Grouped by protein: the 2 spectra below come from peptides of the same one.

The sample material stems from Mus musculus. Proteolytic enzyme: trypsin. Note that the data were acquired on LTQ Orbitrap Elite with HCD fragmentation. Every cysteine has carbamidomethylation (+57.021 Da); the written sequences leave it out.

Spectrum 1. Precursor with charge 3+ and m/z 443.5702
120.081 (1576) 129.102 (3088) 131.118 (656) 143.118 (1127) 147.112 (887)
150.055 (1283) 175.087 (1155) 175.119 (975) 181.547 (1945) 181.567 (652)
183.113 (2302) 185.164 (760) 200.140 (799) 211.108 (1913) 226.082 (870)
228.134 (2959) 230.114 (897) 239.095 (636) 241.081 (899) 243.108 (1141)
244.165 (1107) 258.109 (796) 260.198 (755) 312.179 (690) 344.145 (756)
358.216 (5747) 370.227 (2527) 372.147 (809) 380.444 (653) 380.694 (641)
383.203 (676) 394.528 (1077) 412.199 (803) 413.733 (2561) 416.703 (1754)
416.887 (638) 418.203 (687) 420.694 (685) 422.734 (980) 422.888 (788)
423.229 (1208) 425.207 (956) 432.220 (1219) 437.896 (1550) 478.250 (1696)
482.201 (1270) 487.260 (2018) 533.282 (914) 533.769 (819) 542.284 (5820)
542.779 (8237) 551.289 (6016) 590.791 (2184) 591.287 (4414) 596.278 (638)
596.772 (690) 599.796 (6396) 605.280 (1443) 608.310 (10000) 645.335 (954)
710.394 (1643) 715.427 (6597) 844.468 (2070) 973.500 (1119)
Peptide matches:
  LNQEEPARFPK (0.99)
Peaks accounted for:
120.081 (1576) [imm(F)] 129.102 (3088) [y1-H2O] 131.118 (656) [?] 143.118 (1127) [?] 147.112 (887) [y1]
150.055 (1283) [?] 175.087 (1155) [?] 175.119 (975) [?] 181.547 (1945) [?] 181.567 (652) [?]
183.113 (2302) [?] 185.164 (760) [?] 200.140 (799) [a2] 211.108 (1913) [b2-NH3] 226.082 (870) [?]
228.134 (2959) [b2] 230.114 (897) [int QE-CO] 239.095 (636) [?] 241.081 (899) [?] 243.108 (1141) [int NQ]
244.165 (1107) [y2] 258.109 (796) [int QE] 260.198 (755) [?] 312.179 (690) [?] 344.145 (756) [?]
358.216 (5747) [y6 2+] 370.227 (2527) [?] 372.147 (809) [?] 380.444 (653) [?] 380.694 (641) [?]
383.203 (676) [?] 394.528 (1077) [?] 412.199 (803) [?] 413.733 (2561) [y7-H2O 2+] 416.703 (1754) [?]
416.887 (638) [?] 418.203 (687) [?] 420.694 (685) [?] 422.734 (980) [y7 2+] 422.888 (788) [?]
423.229 (1208) [?] 425.207 (956) [?] 432.220 (1219) [?] 437.896 (1550) [prec-NH3 3+] 478.250 (1696) [y8-H2O 2+]
482.201 (1270) [?] 487.260 (2018) [y8 2+] 533.282 (914) [?] 533.769 (819) [?] 542.284 (5820) [y9-H2O 2+]
542.779 (8237) [y9-NH3 2+] 551.289 (6016) [y9 2+] 590.791 (2184) [?] 591.287 (4414) [?] 596.278 (638) [b5-H2O]
596.772 (690) [?] 599.796 (6396) [y10-NH3 2+] 605.280 (1443) [?] 608.310 (10000) [y10 2+] 645.335 (954) [?]
710.394 (1643) [?] 715.427 (6597) [y6] 844.468 (2070) [y7] 973.500 (1119) [y8]

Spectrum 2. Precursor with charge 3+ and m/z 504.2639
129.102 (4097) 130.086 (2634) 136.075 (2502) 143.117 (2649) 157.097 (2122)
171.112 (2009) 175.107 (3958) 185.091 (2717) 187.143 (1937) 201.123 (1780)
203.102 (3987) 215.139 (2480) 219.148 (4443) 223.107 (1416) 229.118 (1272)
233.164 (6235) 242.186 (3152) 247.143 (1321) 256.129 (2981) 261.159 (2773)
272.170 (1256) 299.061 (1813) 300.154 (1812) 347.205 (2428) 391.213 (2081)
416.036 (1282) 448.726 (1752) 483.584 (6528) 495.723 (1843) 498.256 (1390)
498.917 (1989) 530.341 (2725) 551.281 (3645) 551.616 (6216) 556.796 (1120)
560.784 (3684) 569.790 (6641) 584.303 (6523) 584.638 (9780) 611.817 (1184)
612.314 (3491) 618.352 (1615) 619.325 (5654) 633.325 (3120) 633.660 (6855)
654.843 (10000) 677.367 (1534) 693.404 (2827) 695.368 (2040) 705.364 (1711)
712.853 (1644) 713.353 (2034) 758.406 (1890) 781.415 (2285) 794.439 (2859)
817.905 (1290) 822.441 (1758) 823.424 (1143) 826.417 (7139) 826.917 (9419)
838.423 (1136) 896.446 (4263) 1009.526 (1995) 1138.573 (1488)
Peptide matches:
  TTAVEIDYDSLKR (0.99)
Peaks accounted for:
129.102 (4097) [?] 130.086 (2634) [?] 136.075 (2502) [imm(Y)] 143.117 (2649) [?] 157.097 (2122) [?]
171.112 (2009) [?] 175.107 (3958) [a2] 185.091 (2717) [b2-H2O] 187.143 (1937) [?] 201.123 (1780) [?]
203.102 (3987) [b2] 215.139 (2480) [?] 219.148 (4443) [?] 223.107 (1416) [?] 229.118 (1272) [?]
233.164 (6235) [?] 242.186 (3152) [?] 247.143 (1321) [?] 256.129 (2981) [b3-H2O] 261.159 (2773) [?]
272.170 (1256) [?] 299.061 (1813) [?] 300.154 (1812) [int AVE] 347.205 (2428) [?] 391.213 (2081) [y6 2+]
416.036 (1282) [?] 448.726 (1752) [y7 2+] 483.584 (6528) [?] 495.723 (1843) [?] 498.256 (1390) [prec-H2O 3+]
498.917 (1989) [?] 530.341 (2725) [?] 551.281 (3645) [?] 551.616 (6216) [?] 556.796 (1120) [?]
560.784 (3684) [y9-H2O 2+] 569.790 (6641) [y9 2+] 584.303 (6523) [?] 584.638 (9780) [?] 611.817 (1184) [?]
612.314 (3491) [?] 618.352 (1615) [y5] 619.325 (5654) [y10 2+] 633.325 (3120) [?] 633.660 (6855) [?]
654.843 (10000) [y11 2+] 677.367 (1534) [?] 693.404 (2827) [?] 695.368 (2040) [?] 705.364 (1711) [y12 2+]
712.853 (1644) [?] 713.353 (2034) [?] 758.406 (1890) [?] 781.415 (2285) [y6] 794.439 (2859) [?]
817.905 (1290) [?] 822.441 (1758) [?] 823.424 (1143) [?] 826.417 (7139) [?] 826.917 (9419) [?]
838.423 (1136) [?] 896.446 (4263) [y7] 1009.526 (1995) [y8] 1138.573 (1488) [y9]

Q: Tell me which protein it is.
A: FYN-binding protein 1 (Fyb1, O35601).

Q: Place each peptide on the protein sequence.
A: LNQEEPARFPK (294-304), TTAVEIDYDSLKR (552-564).

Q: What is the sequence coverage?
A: Coverage 3% (24/819 residues).